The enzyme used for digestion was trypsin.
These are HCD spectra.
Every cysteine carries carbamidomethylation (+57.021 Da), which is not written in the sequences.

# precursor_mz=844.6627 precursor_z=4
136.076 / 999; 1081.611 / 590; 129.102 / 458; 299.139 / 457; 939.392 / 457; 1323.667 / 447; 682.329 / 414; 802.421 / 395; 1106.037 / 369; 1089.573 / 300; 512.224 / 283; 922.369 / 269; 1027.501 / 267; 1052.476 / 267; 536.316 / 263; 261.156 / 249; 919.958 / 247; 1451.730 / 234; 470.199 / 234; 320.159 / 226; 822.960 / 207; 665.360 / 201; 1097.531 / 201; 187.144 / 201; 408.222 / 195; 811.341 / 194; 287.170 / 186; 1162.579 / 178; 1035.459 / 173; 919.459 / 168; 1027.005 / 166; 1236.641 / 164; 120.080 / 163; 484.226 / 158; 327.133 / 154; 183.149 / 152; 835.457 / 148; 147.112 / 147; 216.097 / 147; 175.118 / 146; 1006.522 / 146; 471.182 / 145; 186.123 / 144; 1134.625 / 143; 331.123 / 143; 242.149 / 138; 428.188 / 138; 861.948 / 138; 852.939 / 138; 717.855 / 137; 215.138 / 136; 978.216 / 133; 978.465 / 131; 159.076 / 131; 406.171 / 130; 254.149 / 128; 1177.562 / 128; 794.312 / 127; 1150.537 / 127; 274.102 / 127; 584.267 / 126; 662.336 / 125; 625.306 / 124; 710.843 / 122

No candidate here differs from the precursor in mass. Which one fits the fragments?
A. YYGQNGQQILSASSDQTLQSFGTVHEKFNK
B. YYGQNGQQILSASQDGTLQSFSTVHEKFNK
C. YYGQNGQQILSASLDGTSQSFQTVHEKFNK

B, sequence YYGQNGQQILSASQDGTLQSFSTVHEKFNK. Ion types: b and y; matched: 14 for A, 21 for B and 14 for C.

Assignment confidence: 99%
Fragment assignments:
136.08	immonium Y
129.10	y1-H2O
299.14	a2
939.39	b8
1323.67	y11
802.42	y6
1106.04	y20++
1089.57	y9
512.22	b4
922.37	b8-NH3
1027.50	y18++ isotope
1052.48	b9
536.32	y4
261.16	y2
919.96	y16++ isotope
1451.73	y12
665.36	y5
1097.53	y20-NH3++
187.14	internal TL-CO
408.22	y3
811.34	b7
1162.58	y21++
1035.46	b9-NH3
919.46	y16++
1027.01	y18++
1236.64	y10
120.08	immonium F
327.13	b2
147.11	y1
216.10	internal SQ
331.12	internal SQD
242.15	internal QI
428.19	internal QNGQ
861.95	y15++
852.94	y15-H2O++
717.86	y12-NH3++
215.14	internal TL
159.08	internal SA
794.31	b7-NH3
274.10	internal DGT
662.34	y11++